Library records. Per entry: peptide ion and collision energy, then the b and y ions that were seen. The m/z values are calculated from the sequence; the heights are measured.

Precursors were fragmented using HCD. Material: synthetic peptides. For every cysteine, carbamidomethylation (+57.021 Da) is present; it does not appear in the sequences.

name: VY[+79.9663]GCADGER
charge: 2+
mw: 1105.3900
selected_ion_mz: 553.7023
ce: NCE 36
Mz: [175.1190,343.1053,361.1830,400.1268,476.2100,547.2471,707.2777,764.2992,1007.3289]
int: [29,39,59,7,11,25,11,100,53]
annotation: ["y1+","b2+","y3+","b3+","y4+","y5+","y6+","y7+","y8+"]

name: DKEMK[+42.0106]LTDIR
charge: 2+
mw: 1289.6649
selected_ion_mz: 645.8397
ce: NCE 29
Mz: [175.1190,244.1292,288.2030,373.1718,403.2299,459.7575,504.2122,504.2776,588.3263,617.3617,674.3178,787.4672,888.4495,918.5077,1003.4765,1047.5503,1116.5605]
int: [10,19,100,21,6,1,5,17,22,29,10,25,6,46,37,58,2]
annotation: ["y1+","b2+","y2+","b3+","y3+","y7++","b4+","y4+","y9++","y5+","b5+","y6+","b7+","y7+","b8+","y8+","b9+"]

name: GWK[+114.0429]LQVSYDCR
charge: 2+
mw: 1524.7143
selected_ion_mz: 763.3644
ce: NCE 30
Mz: [175.1190,244.1080,335.1496,450.1765,486.2459,599.3300,641.8141,700.2719,727.3886,734.8537,799.3403,826.4570,913.4890,927.3989,1040.4829,1282.6208]
int: [4,8,51,9,56,19,25,65,7,4,50,8,2,81,100,14]
annotation: ["y1+","b2+","y2+","y3+","b3+","b4+","y9++","y5+","b5+","y10++","y6+","b6+","b7+","y7+","y8+","y9+"]

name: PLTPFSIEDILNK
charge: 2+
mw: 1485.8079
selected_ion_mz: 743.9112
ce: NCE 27
Mz: [147.1128,211.1441,261.1557,312.1918,374.2398,487.3239,539.7926,556.3130,588.3190,602.3508,638.8428,643.3450,731.3934,756.4291,844.4775,885.4716,931.5095,1000.4986,1078.5779,1113.5826,1175.6306,1226.6667,1276.6783,1389.7625]
int: [3,44,8,67,5,6,1,2,21,3,42,2,6,1,5,1,10,4,6,3,100,2,32,4]
annotation: ["y1+","b2+","y2+","b3+","y3+","y4+","y9++","b5+","y10++","y5+","y11++","b6+","y6+","b7+","y7+","b8+","y8+","b9+","y9+","b10+","y10+","b11+","y11+","y12+"]

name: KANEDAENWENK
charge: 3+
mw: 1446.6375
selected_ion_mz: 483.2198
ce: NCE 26
Mz: [147.1128,200.1394,222.1161,261.1557,279.6295,288.6425,314.1823,315.1481,345.6639,379.6694,390.1983,436.6909,443.2249,529.7305,558.2518,576.2776,594.2518,629.2889,651.2733,690.3206,758.3315,819.3632,872.3745,890.4003]
int: [10,5,2,40,17,8,8,3,9,2,38,2,27,2,97,69,4,100,1,93,42,22,25,5]
annotation: ["y1+","b2+","b4++","y2+","b5++","y4++","b3+","b6++","y5++","b7++","y3+","b8++","b4+","b9++","b5+","y4+","b10++","b6+","b11++","y5+","b7+","y6+","b8+","y7+"]

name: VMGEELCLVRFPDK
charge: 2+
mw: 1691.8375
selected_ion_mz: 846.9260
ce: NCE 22
Mz: [147.1128,231.1162,359.1925,506.2609,638.8395,659.3069,662.3621,731.8716,761.4304,773.8733,797.3918,819.3375,874.5145,932.4216,1031.4900,1034.5452,1147.6293,1187.5912,1276.6719,1334.6595,1462.7358,1546.7393]
int: [36,12,64,41,17,23,95,100,25,14,30,20,30,18,20,49,30,37,17,54,29,18]
annotation: ["y1+","b2+","y3+","y4+","y10++","b6+","y5+","y12++","y6+","b13++","y13++","b7+","y7+","b8+","b9+","y8+","y9+","b10+","y10+","b11+","y12+","b13+"]

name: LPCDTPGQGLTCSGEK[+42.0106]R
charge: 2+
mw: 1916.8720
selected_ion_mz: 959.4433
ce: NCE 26
Mz: [175.1190,211.1441,345.2245,371.1747,486.2017,587.2494,618.3206,666.3223,716.8461,778.3512,854.3749,869.3822,879.3989,902.9012,992.4830,1039.4877,1049.5044,1140.5354,1177.5630,1234.5845,1331.6372,1432.6849,1547.7118,1707.7426]
int: [7,2,7,8,18,44,3,29,4,10,10,4,21,79,3,8,31,7,4,6,100,16,9,8]
annotation: ["y1+","b2+","y2+","b3+","b4+","b5+","y5+","y12++","y13++","y6+","y15++","b8+","y7+","y16++","y8+","b10+","y9+","b11+","y10+","y11+","y12+","y13+","y14+","y15+"]